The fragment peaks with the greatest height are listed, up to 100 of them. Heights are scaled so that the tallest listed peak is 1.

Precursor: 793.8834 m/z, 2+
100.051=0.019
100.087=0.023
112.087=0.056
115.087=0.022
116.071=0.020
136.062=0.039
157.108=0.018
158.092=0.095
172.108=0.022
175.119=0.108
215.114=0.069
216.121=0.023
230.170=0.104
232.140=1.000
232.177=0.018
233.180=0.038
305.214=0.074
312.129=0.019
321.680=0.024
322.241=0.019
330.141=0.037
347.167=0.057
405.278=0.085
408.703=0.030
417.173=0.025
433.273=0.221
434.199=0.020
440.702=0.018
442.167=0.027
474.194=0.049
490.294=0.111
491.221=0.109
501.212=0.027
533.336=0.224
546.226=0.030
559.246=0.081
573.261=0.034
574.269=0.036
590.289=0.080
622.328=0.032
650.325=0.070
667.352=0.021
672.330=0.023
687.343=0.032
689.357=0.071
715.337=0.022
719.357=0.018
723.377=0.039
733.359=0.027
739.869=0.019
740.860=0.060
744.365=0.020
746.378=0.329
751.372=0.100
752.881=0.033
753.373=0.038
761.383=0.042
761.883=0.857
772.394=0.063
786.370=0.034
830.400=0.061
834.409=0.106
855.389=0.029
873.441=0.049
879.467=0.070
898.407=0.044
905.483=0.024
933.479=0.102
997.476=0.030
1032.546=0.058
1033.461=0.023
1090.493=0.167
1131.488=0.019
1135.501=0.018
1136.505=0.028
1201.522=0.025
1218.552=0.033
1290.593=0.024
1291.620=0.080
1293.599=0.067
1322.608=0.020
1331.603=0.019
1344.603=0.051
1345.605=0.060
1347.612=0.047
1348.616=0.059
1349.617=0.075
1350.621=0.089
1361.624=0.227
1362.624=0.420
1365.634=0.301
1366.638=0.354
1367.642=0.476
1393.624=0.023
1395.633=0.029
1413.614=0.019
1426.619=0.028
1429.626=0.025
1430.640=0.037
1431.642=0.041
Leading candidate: (+304.21)-QGC(+57.02)TM(+15.99)VVGSDGR - confident, 99%
PTMs: a TMTpro tag on the N-terminus, carbamidomethylation on C3 and oxidation on M5
Chemical formula: C56[13C]7H108N18[15N]2O23S2
Monoisotopic mass: 1585.7513 Da
Matched intensity: 49%
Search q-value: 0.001
Protein match: Phosphoglucomutase-like protein 5 (PGM5, Q15124)
Position in protein: 58-69
Organism: Homo sapiens
Observed mass: 1585.752 Da
Order not shown by the fragments: none
Identified fragments: 232.140 -> y2 | 761.883 -> parent-CH4SO^2+ | 433.273 -> b1 | 1090.493 -> y11-CH4SO | 490.294 -> b2 | 491.221 -> y5 | 175.119 -> y1 | 834.409 -> b5-CH4SO | 933.479 -> b6-CH4SO | 751.372 -> b4 | 158.092 -> y1-NH3 | 405.278 -> a1 | 1291.620 -> b10-CH4SO | 590.289 -> y6 | 305.214 -> intact tag | 689.357 -> y7 | 650.325 -> b3 | 215.114 -> y2-NH3 | 772.394 -> y8-CH4SO | 1032.546 -> b7-CH4SO | 347.167 -> y3 | 112.087 -> imm. R-NH3 | 474.194 -> y5-NH3 | 873.441 -> y9-CH4SO | 898.407 -> b5 | 723.377 -> a4 | 330.141 -> y3-NH3 | 573.261 -> y6-NH3 | 622.328 -> a3 | 997.476 -> b6 | 733.359 -> b4-H2O | 417.173 -> y4-NH3 | 672.330 -> y7-NH3 | 434.199 -> y4 | 157.108 -> y1-H2O

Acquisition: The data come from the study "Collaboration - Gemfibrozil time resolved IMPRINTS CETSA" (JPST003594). The sample under study is from Homo sapiens. PC3 cells treated with gemfibrozil or DMSO, heat-challenged at several temperatures, soluble proteins digested, TMT16 labelled and pooled per temperature, fractionated offline, analysed on a Q Exactive. Sample details: strain: PC3; fraction: 5. The digesting enzyme was trypsin. The mass spectrometer used was Q Exactive, with HCD as the fragmentation method.